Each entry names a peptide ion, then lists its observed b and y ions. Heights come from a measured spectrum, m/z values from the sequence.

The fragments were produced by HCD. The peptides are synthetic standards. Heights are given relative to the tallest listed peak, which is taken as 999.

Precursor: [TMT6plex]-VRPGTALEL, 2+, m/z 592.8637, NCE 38
132.102	260	y1
261.145	90	y2
320.211	40	b4^2
329.239	70	b1
370.734	120	b5^2
374.229	20	y3
406.253	470	b6^2
462.795	500	b7^2
485.340	110	b2
527.316	999	b8^2
700.388	40	y7
740.462	40	b5
811.499	130	b6
856.489	30	y8
924.583	100	b7
1053.625	50	b8

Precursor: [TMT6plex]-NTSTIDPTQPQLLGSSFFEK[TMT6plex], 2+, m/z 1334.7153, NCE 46
344.213	999	b1
376.276	549	y1
445.261	579	b2
505.318	270	y2
532.293	819	b3
633.341	729	b4
652.387	200	y3
746.425	200	b5
799.455	90	y4
861.452	859	b6
886.487	80	y5
973.519	60	y6
1030.541	80	y7
1143.625	60	y8
1187.611	30	b9

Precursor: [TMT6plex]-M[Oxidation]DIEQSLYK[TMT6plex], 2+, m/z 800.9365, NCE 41
376.276	999	y1
377.206	50	b1
492.233	180	b2
539.339	819	y2
605.317	30	b3
652.423	330	y3
734.359	50	b4
739.455	390	y4
862.418	20	b5
949.450	20	b6
996.556	140	y6
1109.640	90	y7
1224.667	60	y8

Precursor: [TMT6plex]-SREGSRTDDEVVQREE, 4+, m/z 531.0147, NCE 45
148.060	90	y1
237.155	170	b2^2
277.103	20	y2
301.505	80	b6^3
301.677	40	b3^2
317.202	60	b1
330.187	40	b4^2
335.188	50	b7^3
373.530	889	b8^3
373.703	40	b5^2
380.203	10	y6^2
411.872	999	b9^3
433.204	150	y3
451.754	30	b6^2
454.886	519	b10^3
487.909	150	b11^3
502.278	30	b7^2
520.932	60	b12^3
559.791	110	b8^2
561.263	400	y4
563.618	40	b13^3
617.305	300	b9^2
660.331	529	y5
681.826	200	b10^2
731.360	100	b11^2
746.399	20	b5
759.400	190	y6
780.894	30	b12^2
888.442	140	y7
1003.469	80	y8
1118.496	10	y9

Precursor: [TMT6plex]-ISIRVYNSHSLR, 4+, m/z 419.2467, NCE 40
175.119	689	y1
256.651	110	y4^2
288.203	170	y2
300.167	20	y5^2
343.254	160	b1
350.239	470	b4^2
375.235	999	y3
399.774	110	b5^2
430.286	300	b2
481.305	190	b6^2
512.294	180	y4
538.327	360	b7^2
543.370	90	b3
581.843	100	b8^2
599.326	60	y5
666.363	90	y11^2
713.369	50	y6
876.432	30	y7
975.501	20	y8

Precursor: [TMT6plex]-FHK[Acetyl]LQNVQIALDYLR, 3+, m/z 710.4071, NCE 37
175.119	180	y1
288.203	40	y2
342.705	999	b3^2
377.239	180	b1
399.247	470	b4^2
451.266	529	y3
463.276	529	b5^2
514.298	470	b2
520.298	869	b6^2
566.293	150	y4
569.832	430	b7^2
633.861	100	b8^2
679.377	230	y5
684.403	539	b3
750.414	609	y6
797.487	390	b4
863.499	559	y7
925.546	90	b5
991.557	579	y8
1039.589	90	b6
1090.625	150	y9
1138.657	40	b7
1204.668	180	y10
1332.727	40	y11

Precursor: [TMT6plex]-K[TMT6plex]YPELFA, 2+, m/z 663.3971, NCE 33
237.123	120	y2
350.207	20	y3
488.797	979	b4^2
545.339	999	b5^2
576.303	50	y5
587.428	120	b1
618.873	769	b6^2
739.366	40	y6
750.491	80	b2
976.587	60	b4
1089.671	60	b5

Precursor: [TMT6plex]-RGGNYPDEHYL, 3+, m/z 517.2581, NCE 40
132.102	10	y1
295.165	50	y2
307.682	40	b4^2
386.271	20	b1
389.214	100	b5^2
432.224	20	y3
437.740	50	b6^2
495.254	999	b7^2
559.775	370	b8^2
777.421	60	b5
989.500	170	b7
1118.543	70	b8

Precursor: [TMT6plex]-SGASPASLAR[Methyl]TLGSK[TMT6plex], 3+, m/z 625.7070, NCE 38
317.202	420	b1
374.224	90	b2
376.276	220	y1
445.261	320	b3
463.308	220	y2
488.311	60	y7^2
520.329	999	y3
532.293	629	b4
544.853	50	y8^2
571.330	110	b10^2
588.369	40	y9^2
621.854	40	b11^2
633.413	509	y4
672.414	330	y11^2
678.396	40	b12^2
700.383	250	b6
715.930	210	y12^2
734.461	619	y5
750.423	80	b14^2
751.449	80	y13^2
779.959	270	y14^2
787.415	440	b7
900.499	180	b8
971.536	170	b9

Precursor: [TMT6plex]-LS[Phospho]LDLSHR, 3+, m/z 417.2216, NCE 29
156.593	70	y2^2
175.119	190	y1
200.109	120	y3^2
256.651	240	y4^2
312.178	270	y2
314.164	80	y5^2
343.254	70	b1
370.706	10	y6^2
399.210	999	y3
510.253	30	b2
512.294	300	y4
627.321	130	y5
738.364	130	b4

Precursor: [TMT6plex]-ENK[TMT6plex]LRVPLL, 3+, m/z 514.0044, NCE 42
132.102	111	y1
245.186	127	y2
342.239	238	y3
359.213	190	b1
415.760	999	b3^2
441.307	32	y4
472.302	412	b4^2
473.256	32	b2
534.379	32	y7^2
550.353	95	b5^2
597.408	48	y5
599.887	32	b6^2
648.414	16	b7^2
710.492	32	y6

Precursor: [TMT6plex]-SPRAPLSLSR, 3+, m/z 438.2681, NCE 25
175.119	559	y1
231.637	20	y4^2
262.151	60	y2
285.682	999	b3^2
317.202	160	b1
321.200	420	b4^2
336.706	519	y6^2
372.224	80	y7^2
375.235	110	y3
426.269	140	b6^2
462.267	579	y4
469.785	240	b7^2
498.801	200	y9^2
526.327	559	b8^2
569.843	959	b9^2
570.356	599	b3
575.351	240	y5
672.404	779	y6
743.441	410	y7
938.562	30	b7

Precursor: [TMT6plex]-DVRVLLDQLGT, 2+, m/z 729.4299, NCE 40
120.066	30	y1
177.087	30	y2
345.197	140	b1
406.763	70	b5^2
444.266	20	b2
463.305	60	b6^2
520.819	999	b7^2
584.848	250	b8^2
600.367	20	b3
641.390	40	b9^2
669.901	30	b10^2
812.519	10	b5
925.603	10	b6
1040.630	90	b7
1113.663	60	y10
1168.689	30	b8